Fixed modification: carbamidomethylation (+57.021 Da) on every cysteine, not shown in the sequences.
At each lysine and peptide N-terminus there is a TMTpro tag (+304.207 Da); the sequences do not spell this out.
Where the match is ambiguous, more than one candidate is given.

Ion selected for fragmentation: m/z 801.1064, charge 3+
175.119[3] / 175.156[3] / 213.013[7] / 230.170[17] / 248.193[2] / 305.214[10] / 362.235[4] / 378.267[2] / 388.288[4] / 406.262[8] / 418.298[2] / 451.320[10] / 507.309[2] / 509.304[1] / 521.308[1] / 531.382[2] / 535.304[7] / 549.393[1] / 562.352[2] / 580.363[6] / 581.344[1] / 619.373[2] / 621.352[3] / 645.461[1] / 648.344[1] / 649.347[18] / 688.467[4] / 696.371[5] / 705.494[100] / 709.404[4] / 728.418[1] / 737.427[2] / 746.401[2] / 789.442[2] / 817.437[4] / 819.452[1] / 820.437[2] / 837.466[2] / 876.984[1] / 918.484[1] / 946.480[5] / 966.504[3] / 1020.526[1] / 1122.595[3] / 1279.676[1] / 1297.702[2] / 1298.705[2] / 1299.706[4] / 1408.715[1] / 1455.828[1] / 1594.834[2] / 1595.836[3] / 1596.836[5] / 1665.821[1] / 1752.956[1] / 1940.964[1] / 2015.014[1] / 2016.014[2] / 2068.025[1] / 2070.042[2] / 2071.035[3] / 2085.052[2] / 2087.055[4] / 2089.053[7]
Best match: TENPAEGKEQEEK
Conf.: 99%
Modified residues: only the fixed ones
Elemental formula: C84[13C]21H172N20[15N]6O36
Calculated mass: 2400.2954 Da
Precursor mass error: +0.8 ppm
Explained intensity: 32%
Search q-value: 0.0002
From protein: Matrin-3 (Matr3, P43244)
Location: 618-630
Species: Rattus norvegicus
Order not fixed by the main ion series: G7-K8
Identified fragments: y1 = 451.320, y2 = 580.363, y3 = 709.404, y4 = 837.466, y5 = 966.504, y7 = 1455.828, y7++ = 728.418, y10 = 1752.956, y10++ = 876.984, b1 = 406.262, b2 = 535.304, b3 = 649.347, b4 = 746.401, b5 = 817.437, b6 = 946.480, y2-H2O = 562.352, y4-H2O = 819.452, y4-NH3 = 820.437, a1 = 378.267, a2 = 507.309, a3 = 621.352, a5 = 789.442, a6 = 918.484, internal EGK = 619.373, whole tag = 305.214

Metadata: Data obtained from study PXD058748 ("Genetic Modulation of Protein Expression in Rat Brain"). Sample organism: Rattus norvegicus. Recorded for this sample: material: whole brain. The sample was digested using trypsin. Data were collected with HCD fragmentation on Orbitrap Fusion.